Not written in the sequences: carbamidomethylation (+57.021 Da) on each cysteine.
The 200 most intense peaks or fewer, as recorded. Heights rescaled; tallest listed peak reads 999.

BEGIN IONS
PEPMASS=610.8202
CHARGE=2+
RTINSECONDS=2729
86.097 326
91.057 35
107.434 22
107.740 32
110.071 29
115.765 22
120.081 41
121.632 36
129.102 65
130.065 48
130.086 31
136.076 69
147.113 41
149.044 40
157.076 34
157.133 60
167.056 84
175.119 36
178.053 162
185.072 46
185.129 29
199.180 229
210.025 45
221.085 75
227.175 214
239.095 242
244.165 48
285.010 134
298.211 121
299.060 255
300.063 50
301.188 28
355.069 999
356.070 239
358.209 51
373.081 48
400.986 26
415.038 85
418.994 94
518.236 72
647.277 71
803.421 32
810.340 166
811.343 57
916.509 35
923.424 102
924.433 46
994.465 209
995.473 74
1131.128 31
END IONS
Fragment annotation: 86.097 immonium L/I, 129.102 y1-18, 130.086 y1-17, 136.076 immonium Y, 147.113 y1, 199.180 a2, 227.175 b2, 244.165 y2, 298.211 b3, 301.188 y3, 358.209 y4, 518.236 y5, 647.277 y6, 810.340 y7, 811.343 y7 iso1, 923.424 y8, 924.433 y8 iso1, 994.465 y9, 995.473 y9 iso1
ID: LLALYECGGPK
Assignment confidence: confident, 99%
Matched intensity: 39%; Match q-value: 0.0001; Protein: Sialidase domain-containing protein (ASPBRDRAFT_50009, A0A1L9UZ85); Position in protein: 360-370; Taxon: Aspergillus brasiliensis; Observed mass: 1219.626 Da; Residues whose order the peaks leave open: none

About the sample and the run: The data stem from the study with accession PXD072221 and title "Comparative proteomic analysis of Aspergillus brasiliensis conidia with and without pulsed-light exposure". Sample species: Aspergillus brasiliensis CBS 101740. The sample: strain: CBS 101740; material: conidia; treatment: untreated control; dose: 0 J/cm2. Digestion: trypsin. Run on Q Exactive HF.